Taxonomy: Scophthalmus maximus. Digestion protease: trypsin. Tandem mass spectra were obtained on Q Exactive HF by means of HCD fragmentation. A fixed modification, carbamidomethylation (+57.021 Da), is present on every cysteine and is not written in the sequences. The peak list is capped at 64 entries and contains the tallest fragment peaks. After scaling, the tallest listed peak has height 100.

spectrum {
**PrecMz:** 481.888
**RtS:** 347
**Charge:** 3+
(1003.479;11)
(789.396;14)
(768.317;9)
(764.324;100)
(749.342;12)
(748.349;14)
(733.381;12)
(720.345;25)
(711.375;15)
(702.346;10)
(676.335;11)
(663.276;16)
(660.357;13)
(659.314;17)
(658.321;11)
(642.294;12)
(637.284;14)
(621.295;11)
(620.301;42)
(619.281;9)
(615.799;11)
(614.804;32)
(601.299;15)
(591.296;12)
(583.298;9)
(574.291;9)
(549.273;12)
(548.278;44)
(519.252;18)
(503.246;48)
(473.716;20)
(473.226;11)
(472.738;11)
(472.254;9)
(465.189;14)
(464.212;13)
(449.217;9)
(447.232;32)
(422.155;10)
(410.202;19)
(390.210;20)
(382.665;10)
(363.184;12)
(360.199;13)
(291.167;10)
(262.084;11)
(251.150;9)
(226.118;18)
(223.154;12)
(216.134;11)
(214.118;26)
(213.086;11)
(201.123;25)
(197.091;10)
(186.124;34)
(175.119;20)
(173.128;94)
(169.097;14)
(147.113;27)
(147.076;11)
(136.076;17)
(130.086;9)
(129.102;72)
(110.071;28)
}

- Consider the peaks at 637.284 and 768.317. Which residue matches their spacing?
  The gap amounts to 131.033; the matching residue is methionine (M) at residue mass 131.040.

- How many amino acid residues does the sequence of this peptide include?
  Length: 12 residues.

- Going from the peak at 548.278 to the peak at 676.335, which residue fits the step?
  Difference 128.057, in line with glutamine (Q) (residue mass 128.059).

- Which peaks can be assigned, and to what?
  175.12  y1 +R
360.20  y3 +AN
447.23  y4 +S
548.28  y5 +T
676.34  y6 +Q
216.13  b2 +SK
637.28  b5 +YEE
768.32  b6 +M
658.32  y6-H2O
659.31  y6-NH3
136.08  imm(Y)

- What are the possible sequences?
  * SKYEEMQTSANR (prob. 99%)

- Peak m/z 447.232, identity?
  m/z: 447.232 | Ion: y4 | Description: the last 4 residues (SANR), charge 1+